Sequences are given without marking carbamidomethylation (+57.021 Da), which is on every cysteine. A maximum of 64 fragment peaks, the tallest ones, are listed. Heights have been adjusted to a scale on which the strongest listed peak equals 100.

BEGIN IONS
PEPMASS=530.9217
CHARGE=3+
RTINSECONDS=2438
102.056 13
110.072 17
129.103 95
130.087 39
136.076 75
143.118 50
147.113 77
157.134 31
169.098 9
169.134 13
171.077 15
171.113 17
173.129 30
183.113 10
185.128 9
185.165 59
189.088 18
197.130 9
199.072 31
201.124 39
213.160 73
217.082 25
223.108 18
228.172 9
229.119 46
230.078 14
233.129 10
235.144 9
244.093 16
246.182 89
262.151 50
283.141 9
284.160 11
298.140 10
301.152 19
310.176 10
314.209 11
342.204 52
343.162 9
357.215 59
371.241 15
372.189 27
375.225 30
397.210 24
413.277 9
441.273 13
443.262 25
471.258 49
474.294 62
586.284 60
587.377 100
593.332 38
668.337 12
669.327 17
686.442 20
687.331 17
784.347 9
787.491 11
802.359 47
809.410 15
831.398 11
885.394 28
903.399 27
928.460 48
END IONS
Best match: GLVYDDPYKYDSR (good, 90%)
From protein: Uncharacterized protein (HMPREF9195_01999, A0AA87TE66)
Protein positions: 52-64
Neutral mass: 1589.743 Da
Identified fragments: imm(Y) = 136.076 | a2 = 143.118 | b2 = 171.113 | y2 = 262.151 | y5 = 668.337 | y6 = 831.398 | y7 = 928.460
Likely co-fragmented peptide: KGDAVDTDTVLVEVK [z=3] - y1 = 147.113 | y2 = 246.182 | b3 = 301.152 | b4 = 372.189 | y3 = 375.225 | b5 = 471.258 | y4 = 474.294 | b6 = 586.284 | y5 = 587.377 | y6 = 686.442 | b7 = 687.331 | y7 = 787.491 | b8 = 802.359

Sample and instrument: Sample conditions: material: cell pellet. Proteolysis: trypsin. Mass spectrometer: Q Exactive.